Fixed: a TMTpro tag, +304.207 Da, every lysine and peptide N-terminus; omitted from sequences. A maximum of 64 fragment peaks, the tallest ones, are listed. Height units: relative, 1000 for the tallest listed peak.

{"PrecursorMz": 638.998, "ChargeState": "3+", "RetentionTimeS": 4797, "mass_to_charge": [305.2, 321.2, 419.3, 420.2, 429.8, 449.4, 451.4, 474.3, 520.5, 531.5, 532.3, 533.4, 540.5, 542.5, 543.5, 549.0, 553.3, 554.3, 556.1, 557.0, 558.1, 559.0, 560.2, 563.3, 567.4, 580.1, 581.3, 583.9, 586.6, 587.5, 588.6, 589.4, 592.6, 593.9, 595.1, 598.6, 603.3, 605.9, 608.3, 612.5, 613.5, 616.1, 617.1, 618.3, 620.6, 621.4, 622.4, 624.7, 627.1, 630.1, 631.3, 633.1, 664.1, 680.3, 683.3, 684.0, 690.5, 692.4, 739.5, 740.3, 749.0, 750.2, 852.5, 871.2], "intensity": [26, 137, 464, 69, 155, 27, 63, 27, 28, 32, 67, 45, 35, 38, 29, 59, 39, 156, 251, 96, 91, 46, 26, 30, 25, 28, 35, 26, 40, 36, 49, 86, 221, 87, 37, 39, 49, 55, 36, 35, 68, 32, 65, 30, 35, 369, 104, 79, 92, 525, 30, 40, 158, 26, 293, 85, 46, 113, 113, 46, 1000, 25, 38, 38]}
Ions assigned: y3 at 419.3, y5 at 589.4, b9^2+ at 664.1, b10-18^2+ at 683.3, y6 at 690.5, b10^2+ at 692.4, b4 or y13-18^2+ at 739.5, b5 at 852.5
Rank 1: DYGVLDEETGIPFR
Estimated confidence: 0.99
Modifications: only the fixed ones | Chemical formula: C80[13C]7H132N18[15N]2O28 | Calculated monoisotopic mass: 1913.9695 Da | Share of listed intensity explained: 21% | Bond coverage: 5 of 13 | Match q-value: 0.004 | Observed mass: 1913.972 Da

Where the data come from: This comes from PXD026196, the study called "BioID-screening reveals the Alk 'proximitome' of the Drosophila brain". The material is from Drosophila melanogaster. The study maps proteins in proximity to the receptor tyrosine kinase Alk in the Drosophila larval brain by in vivo proximity labelling with BirA*, TurboID and miniTurbo fused to endogenous Alk via CRISPR/Cas9 knock-in. Biotinylated proteins were enriched on streptavidin and quantified by multiplexed TMTpro LC-MS/MS against control brains. Experimental condition: material: larval brain; extract: streptavidin pull-down of biotinylated proteins. Enzyme used for proteolysis: trypsin. MS/MS on Orbitrap Fusion Lumos, fragmentation by CID. The fragment scans are low resolution (about ±0.5 m/z).